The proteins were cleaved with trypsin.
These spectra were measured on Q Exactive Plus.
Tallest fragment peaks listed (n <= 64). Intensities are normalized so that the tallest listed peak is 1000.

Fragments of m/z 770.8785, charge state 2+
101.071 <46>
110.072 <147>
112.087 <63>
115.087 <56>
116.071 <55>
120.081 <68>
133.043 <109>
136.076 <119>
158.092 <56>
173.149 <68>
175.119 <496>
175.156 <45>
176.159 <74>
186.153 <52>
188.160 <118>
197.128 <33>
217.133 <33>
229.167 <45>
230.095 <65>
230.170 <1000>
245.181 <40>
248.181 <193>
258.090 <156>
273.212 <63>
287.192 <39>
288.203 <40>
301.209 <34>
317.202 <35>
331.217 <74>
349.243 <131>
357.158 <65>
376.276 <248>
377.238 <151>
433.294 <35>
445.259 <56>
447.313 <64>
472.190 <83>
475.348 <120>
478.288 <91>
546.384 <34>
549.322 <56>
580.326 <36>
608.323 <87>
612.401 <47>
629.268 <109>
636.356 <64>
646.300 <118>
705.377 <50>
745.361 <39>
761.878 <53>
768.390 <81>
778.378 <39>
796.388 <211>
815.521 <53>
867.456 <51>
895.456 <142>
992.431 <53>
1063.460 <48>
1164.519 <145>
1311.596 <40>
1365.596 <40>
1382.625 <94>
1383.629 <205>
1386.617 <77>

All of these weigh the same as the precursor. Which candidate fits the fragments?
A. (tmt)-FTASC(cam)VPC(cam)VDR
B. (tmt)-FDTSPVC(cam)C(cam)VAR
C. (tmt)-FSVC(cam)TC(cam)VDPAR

Result: A, (tmt)-FTASC(cam)VPC(cam)VDR.

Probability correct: 99%
Peaks accounted for: y1+ 175.12; y5+ 646.30; y6+ 745.36; y8+ 992.43; y9+ 1063.46; y10+ 1164.52; b1+ 377.24; b2+ 478.29; b3+ 549.32; b4+ 636.36; b5+ 796.39; b6+ 895.46; y1-NH3+ 158.09; y5-NH3+ 629.27; b5-H2O+ 778.38; a1+ 349.24; a5+ 768.39; a6+ 867.46; parent-H2O++ 761.88; int(C(cam)VP) 357.16; int(PC(cam)VD) 472.19; Imm-R-NH3 112.09; Imm-F 120.08; Imm-C(cam) 133.04; tag ion 230.17